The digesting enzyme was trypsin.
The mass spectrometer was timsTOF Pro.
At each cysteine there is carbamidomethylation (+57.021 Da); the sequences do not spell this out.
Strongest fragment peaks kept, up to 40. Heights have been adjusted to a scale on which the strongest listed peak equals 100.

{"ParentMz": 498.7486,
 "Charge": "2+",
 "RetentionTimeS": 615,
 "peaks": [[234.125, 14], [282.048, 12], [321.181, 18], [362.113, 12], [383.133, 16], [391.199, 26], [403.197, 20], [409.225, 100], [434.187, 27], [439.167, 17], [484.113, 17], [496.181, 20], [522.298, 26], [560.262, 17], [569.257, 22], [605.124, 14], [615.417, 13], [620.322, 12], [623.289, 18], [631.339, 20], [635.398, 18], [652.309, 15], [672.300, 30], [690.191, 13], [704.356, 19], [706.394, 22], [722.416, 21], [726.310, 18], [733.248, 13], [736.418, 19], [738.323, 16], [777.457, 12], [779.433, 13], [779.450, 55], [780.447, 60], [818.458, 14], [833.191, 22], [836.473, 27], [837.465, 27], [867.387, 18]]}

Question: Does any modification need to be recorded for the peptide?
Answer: No modification to report.

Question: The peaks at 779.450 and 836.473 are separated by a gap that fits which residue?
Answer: Peak-to-peak difference 57.023; matches glycine (G), residue mass 57.021.

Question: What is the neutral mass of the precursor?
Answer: 995.483 Da. Working: subtract the proton mass 1.00728 from the m/z, then multiply by 2.

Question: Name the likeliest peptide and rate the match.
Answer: CGGSLIHPR (0.95)

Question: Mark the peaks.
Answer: b4 362.113; y3 409.225; y5 635.398; y7 779.450; y8-H2O 818.458; y8 836.473

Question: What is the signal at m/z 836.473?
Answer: m/z 836.473 is due to y8, that is, the last 8 residues (GGSLIHPR), charge 1+.

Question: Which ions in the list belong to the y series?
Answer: y3, y5, y7 and y8.